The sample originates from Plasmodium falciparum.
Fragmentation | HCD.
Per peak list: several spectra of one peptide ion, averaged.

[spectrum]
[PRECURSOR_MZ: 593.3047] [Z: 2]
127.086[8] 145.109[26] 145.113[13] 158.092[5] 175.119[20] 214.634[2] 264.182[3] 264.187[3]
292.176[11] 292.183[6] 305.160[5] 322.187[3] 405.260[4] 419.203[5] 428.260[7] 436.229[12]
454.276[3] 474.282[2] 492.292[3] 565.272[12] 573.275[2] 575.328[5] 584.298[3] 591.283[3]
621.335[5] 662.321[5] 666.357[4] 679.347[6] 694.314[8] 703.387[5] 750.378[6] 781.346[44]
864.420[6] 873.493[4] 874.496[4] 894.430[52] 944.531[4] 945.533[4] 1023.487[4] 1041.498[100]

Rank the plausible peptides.
(itraq4)-FISEENFR
ID confidence: 0.99

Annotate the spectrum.
145.109  cleaved tag
158.092  y(1)-NH3
175.119  y(1)
264.182  a(1)
292.176  b(1)
305.160  y(2)-NH3
322.187  y(2)
405.260  b(2)
419.203  y(3)-NH3
436.229  y(3)
474.282  b(3)-H2O
492.292  b(3)
565.272  y(4)
584.298  parent-H2O++
621.335  b(4)
694.314  y(5)
750.378  b(5)
781.346  y(6)
864.420  b(6)
894.430  y(7)

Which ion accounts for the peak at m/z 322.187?
The identity of the m/z 322.187 peak is y(2): the last 2 residues (FR), charge 1+.

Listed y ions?
y1, y2, y3, y4, y5, y6 and y7.

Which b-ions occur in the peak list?
b1, b2, b3, b4, b5 and b6.